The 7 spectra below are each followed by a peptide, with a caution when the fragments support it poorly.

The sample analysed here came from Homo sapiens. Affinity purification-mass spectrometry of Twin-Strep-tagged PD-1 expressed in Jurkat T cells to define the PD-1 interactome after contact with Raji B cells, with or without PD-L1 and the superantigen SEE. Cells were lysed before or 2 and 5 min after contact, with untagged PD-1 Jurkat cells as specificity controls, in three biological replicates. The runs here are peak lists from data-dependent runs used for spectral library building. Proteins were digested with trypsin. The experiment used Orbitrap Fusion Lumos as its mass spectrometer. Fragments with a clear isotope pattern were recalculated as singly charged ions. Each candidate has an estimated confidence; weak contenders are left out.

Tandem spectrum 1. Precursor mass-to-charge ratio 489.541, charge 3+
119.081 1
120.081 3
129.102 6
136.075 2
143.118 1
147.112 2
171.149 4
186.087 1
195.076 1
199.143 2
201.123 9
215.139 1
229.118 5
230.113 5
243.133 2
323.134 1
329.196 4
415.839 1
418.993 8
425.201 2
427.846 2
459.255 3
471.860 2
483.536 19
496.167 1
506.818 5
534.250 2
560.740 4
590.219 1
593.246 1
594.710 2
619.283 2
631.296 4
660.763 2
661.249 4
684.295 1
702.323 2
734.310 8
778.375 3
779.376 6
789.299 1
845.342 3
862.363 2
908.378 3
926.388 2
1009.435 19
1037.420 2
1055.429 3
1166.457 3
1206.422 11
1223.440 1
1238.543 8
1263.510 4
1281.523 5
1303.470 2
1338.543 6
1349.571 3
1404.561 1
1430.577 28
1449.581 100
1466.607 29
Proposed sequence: QGPEESGLGDGTGPK + a calcium ion in place of two protons (+37.947 Da) (site open)
How sure: 75%
Fragment annotation:
ion	m/z
y1-H2O	129.102
y1	147.112
b2	186.087
y13^3+	427.846
y5	459.255
p-H2O^3+	483.536
y11-H2O	1037.420
y11	1055.429
y12-H2O	1166.457
b13-NH3	1206.422
b13	1223.440
y13-H2O	1263.510
y13	1281.523
b14-NH3	1303.470
y14	1338.543
p	1466.607

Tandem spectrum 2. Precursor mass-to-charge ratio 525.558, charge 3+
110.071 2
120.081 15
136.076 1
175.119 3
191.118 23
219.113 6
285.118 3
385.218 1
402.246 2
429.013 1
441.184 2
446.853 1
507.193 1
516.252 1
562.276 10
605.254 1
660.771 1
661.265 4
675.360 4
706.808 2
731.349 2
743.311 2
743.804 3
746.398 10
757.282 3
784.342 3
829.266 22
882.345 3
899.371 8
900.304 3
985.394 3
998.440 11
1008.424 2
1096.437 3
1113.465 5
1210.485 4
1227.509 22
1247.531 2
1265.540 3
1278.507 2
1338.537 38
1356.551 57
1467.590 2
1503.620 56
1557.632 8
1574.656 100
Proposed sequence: not identified

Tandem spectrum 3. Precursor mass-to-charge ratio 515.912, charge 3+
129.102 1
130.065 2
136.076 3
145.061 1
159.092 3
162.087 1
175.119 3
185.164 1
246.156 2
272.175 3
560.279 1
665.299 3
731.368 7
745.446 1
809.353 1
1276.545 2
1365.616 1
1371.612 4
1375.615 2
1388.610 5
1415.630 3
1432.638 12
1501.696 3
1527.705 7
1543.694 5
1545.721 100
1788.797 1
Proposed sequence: LGVQTVAVYSEADR with a calcium ion in place of two protons (+37.947 Da) (unlocalised)
How sure: 40%
Fragment annotation:
ion	m/z
Y immonium	136.076
y1	175.119
y11	1276.545
b13	1371.612
y12	1375.615
y13	1432.638
p	1545.721

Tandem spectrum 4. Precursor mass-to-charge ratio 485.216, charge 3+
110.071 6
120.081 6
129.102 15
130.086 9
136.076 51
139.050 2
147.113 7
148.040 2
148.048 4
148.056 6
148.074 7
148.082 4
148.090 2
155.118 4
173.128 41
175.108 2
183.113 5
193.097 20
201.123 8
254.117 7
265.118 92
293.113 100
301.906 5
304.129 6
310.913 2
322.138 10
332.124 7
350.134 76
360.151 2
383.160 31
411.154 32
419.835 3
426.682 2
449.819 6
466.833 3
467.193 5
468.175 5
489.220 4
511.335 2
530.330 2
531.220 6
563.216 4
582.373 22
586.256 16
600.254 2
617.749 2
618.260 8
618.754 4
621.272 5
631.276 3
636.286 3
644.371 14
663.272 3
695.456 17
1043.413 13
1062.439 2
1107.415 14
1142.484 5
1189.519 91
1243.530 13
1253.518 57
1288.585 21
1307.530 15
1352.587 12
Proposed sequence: no peptide assigned

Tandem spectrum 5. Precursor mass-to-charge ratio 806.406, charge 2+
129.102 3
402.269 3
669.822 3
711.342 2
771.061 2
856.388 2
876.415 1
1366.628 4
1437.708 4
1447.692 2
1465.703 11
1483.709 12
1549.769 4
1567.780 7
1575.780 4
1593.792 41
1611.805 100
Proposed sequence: KAEVNTIPGFDGVVK with a calcium ion in place of two protons (+37.947 Da); the site is not settled
How sure: 40%
Fragment annotation:
ion	m/z
y1-H2O	129.102
y4	402.269
y8	856.388
b13	1366.628
a14	1437.708
b14-H2O	1447.692
b14	1465.703
y14	1483.709
p	1611.805

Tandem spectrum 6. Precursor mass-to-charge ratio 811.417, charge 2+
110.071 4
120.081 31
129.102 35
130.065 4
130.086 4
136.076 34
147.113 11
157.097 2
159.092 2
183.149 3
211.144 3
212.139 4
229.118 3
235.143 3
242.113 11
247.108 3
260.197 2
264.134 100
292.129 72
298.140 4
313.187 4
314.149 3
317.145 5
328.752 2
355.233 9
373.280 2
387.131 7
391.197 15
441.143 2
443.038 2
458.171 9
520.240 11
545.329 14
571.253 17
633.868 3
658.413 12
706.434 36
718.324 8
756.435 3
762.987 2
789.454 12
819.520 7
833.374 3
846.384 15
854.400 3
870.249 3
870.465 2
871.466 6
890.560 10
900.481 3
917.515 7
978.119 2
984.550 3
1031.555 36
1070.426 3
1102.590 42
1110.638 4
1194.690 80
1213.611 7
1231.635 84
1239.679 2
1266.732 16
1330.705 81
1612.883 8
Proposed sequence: (+57.02)-AYVEANQMLGDLIK
How sure: 65%
Fragment annotation:
ion	m/z
y1-H2O	129.102
y1-NH3	130.086
Y immonium	136.076
y1	147.113
int VE	229.118
y2	260.197
a2	264.134
b2	292.129
y3	373.280
b3	391.197
b4	520.240
y5	545.329
y6	658.413
y7	789.454
b7	833.374
y8-NH3	900.481
y8	917.515
y9	1031.555
y10	1102.590
y11	1231.635
y12	1330.705

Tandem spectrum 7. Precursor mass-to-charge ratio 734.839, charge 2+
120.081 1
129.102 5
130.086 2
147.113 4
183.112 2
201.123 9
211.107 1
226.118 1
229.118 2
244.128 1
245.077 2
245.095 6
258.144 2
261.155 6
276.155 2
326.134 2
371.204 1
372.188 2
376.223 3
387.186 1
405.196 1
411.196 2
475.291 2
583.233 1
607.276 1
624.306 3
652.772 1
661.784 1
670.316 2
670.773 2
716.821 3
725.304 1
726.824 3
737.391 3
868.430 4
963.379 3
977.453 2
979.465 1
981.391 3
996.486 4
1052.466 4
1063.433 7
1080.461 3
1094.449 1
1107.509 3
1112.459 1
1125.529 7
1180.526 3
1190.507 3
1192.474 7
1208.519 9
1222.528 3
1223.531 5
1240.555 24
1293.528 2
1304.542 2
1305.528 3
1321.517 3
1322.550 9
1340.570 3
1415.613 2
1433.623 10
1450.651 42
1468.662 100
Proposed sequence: not identified